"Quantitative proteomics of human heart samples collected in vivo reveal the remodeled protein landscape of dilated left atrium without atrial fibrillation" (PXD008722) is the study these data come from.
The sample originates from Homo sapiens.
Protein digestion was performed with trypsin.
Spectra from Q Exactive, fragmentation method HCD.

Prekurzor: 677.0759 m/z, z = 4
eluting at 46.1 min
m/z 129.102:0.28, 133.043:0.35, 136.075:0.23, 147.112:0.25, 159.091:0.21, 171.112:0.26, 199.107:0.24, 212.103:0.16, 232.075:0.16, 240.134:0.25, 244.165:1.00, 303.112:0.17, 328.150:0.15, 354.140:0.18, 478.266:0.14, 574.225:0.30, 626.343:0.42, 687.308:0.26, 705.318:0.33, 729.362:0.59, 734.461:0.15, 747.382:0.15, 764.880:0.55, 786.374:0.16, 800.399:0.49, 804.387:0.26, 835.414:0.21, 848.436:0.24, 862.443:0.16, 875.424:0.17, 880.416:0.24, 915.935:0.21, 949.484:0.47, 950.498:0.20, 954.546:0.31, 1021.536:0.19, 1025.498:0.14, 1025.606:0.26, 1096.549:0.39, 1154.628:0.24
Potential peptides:
1. EGGQYGLVAAC(cam)AAGGQGHAMIVEAYPK [0.90]
Matched intensity: 63% | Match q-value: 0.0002 | Species: Homo sapiens | Measured neutral mass: 2704.274 Da | Residues the ladder does not order: E1-L7, G14-H18, M20-E23, A24-Y25
Peak labels:
ion	m/z
y1 +K	147.112
y2 +P	244.165
y4 +AY	478.266
y8	950.498
y9 +A	1021.536
y14 2+	729.362
y15 2+ +A	764.880
y16 2+ +A	800.399
y17 2+ +C(cam)	880.416
y18 2+ +A	915.935
b7	705.318
b8 +V	804.387
b9 +A	875.424
y1-H2O	129.102
b4-H2O	354.140
b6-H2O	574.225
b7-H2O	687.308
b8-H2O	786.374
int(GL)	171.112
int(AC(cam))	232.075
int(AAC(cam))	303.112
imm C(cam)	133.043
imm Y	136.075